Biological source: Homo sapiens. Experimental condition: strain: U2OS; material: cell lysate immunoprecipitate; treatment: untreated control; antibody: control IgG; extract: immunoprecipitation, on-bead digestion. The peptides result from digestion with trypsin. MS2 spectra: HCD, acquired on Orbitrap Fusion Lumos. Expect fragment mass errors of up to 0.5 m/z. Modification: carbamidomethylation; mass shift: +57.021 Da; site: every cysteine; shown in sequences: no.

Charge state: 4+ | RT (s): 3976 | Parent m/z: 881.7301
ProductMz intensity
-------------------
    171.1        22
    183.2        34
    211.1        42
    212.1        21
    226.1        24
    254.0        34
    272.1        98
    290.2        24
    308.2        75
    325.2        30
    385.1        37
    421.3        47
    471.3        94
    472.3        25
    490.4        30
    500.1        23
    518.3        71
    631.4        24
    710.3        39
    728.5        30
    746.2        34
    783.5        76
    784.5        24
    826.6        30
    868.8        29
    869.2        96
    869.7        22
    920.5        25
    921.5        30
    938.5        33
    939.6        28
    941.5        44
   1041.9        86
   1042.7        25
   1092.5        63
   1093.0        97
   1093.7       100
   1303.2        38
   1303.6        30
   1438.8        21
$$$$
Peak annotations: y4 at 471.3, y7 +PSK at 783.5, y13 at 1438.8, y20^2 at 1093.0, y24^2 at 1303.2, y24^3 at 868.8, b3 +TST at 290.2, b5 +LP at 500.1, b7 +PL at 710.3, b2-H2O at 171.1, b3-H2O at 272.1, b4-H2O at 385.1, b9 or b18^2 at 920.5, y4+i at 472.3, y7+i at 784.5
Proposed sequence: TSTLPPLPLPPLLPGDDDMDSPKETLPSKPVKK
Probability: 0.90
Mods: none | Elemental formula: C159H263N37O50S | Bonds covered: 8 of 32 | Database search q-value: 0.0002 | Organism: Homo sapiens | Stretches of unproven order: T1-T3, L4-P5, P6-L7, P8-L9, P10-L13, P14-D20, S21-L26, P27-K29, P30-K33